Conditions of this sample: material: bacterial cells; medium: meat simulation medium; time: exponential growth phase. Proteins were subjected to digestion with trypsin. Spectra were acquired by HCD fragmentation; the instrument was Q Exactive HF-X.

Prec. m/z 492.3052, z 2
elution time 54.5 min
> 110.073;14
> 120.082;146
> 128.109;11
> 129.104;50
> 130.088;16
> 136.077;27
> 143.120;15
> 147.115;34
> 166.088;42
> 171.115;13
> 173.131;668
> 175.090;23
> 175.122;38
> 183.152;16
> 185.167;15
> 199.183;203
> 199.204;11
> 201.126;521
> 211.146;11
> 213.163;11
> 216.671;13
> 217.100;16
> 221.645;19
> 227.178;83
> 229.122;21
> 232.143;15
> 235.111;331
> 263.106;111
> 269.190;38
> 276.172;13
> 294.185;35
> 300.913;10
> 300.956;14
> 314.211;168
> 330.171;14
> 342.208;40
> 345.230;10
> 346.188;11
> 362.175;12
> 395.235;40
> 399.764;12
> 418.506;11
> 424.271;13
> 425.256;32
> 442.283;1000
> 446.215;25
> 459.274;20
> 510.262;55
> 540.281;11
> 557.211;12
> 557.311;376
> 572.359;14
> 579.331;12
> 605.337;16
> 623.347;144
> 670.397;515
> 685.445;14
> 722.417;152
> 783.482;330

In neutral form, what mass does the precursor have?
Computed: 982.596 Da. Method: (m/z − 1.00728) × 2.

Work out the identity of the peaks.
y1 (175.122) | y2 (232.143) | y3 (345.230) | y4 (442.283) | y4^2+ (221.645) | y5 (557.311) | y6 (670.397) | y7 (783.482) | b2 (201.126) | b3 (314.211) | y4-H2O (424.271) | y4-NH3 (425.256) | y5-NH3 (540.281) | a2 (173.131) | internal LG-CO (143.120) | internal LG (171.115) | internal PL-CO (183.152) | internal LI-CO (199.183) | internal PL (211.146) | internal LI (227.178) | internal ID (229.122) | internal IID (342.208)

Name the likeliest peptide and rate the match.
SLIIDPLGR
Chance of being right: 99%
Further peaks fit a co-eluting peptide: DFVLDTFK (2+, m/z 492.76): y1 (147.115) | b2 (263.106) | y2 (294.185) | b3 (362.175) | y3 (395.235) | y4 (510.262) | y5 (623.347) | y6 (722.417)